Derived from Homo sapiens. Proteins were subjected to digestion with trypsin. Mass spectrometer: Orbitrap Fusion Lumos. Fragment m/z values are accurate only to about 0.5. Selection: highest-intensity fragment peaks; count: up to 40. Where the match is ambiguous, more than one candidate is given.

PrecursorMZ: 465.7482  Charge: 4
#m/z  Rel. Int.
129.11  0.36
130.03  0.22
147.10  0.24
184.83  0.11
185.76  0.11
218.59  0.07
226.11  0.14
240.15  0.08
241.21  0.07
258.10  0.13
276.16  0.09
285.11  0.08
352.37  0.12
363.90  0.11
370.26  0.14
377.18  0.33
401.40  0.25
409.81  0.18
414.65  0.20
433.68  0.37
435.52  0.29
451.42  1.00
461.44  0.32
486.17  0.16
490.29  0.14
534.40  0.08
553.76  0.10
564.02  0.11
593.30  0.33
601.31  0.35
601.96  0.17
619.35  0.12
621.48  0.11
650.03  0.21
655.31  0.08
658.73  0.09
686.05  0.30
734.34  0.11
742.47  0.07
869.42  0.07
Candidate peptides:
1) QKLLEQSIQSAQETEK 0.90
Elemental formula: C78H134N22O30; Monoisotopic mass: 1858.9636 Da; Precursor error: +0.0 ppm; Share of listed intensity explained: 20%; Cleavages seen: 4 of 15; Species: Homo sapiens; Precursor neutral mass: 1858.964 Da
What each peak is: y1 +K (147.10) | y2 +E (276.16) | y3 +T (377.18) | b3 +QKL (370.26) | b3++ (185.76) | b13++ (742.47) | y2-H2O (258.10) | b2-NH3 (240.15) | y1-H2O or b2++ (129.11)